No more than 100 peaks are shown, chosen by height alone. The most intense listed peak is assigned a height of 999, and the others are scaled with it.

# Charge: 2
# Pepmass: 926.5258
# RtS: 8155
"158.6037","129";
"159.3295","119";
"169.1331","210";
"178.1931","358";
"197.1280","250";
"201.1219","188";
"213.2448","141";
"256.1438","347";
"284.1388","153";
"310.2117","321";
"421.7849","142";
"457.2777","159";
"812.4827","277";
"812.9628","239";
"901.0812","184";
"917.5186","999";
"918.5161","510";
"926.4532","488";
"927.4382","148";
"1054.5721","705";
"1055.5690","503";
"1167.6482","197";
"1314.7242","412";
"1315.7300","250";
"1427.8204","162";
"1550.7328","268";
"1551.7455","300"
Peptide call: EVPVIFIHPLNTGLFR (prob. 90%)
Modifications: none
Monoisotopic mass: 1851.0407 Da
Intensity explained: 63%
Bonds covered: 6 of 15
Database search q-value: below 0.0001
From protein: Ral GTPase-activating protein subunit beta (RALGAPB, Q86X10)
Species: Homo sapiens
Neutral mass: 1851.037 Da
Marked peaks: 917.5186 [y8]; 1054.5721 [y9]; 1167.6482 [y10]; 1314.7242 [y11]; 1427.8204 [y12]; 812.4827 [y14 2+]; 201.1219 [a2]; 169.1331 [int. VP-CO]; 197.1280 [int. VP]; 310.2117 [int. PVI]; 457.2777 [int. PVIF]; 918.5161 [y8 isotope]; 1055.5690 [y9 isotope]; 1315.7300 [y11 isotope]

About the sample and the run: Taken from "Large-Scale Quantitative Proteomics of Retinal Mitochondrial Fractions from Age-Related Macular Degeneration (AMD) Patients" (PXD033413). Sample: Homo sapiens. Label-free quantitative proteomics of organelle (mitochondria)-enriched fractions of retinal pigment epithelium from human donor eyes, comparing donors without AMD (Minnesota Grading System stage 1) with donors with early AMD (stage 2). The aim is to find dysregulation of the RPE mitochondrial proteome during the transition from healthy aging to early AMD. Conditions of this sample: material: retinal pigment epithelium, organelle-enriched fraction; clinical group: early AMD (Minnesota Grading System stage 2). Digestion of the proteins employed trypsin. Acquired on Orbitrap Fusion Lumos.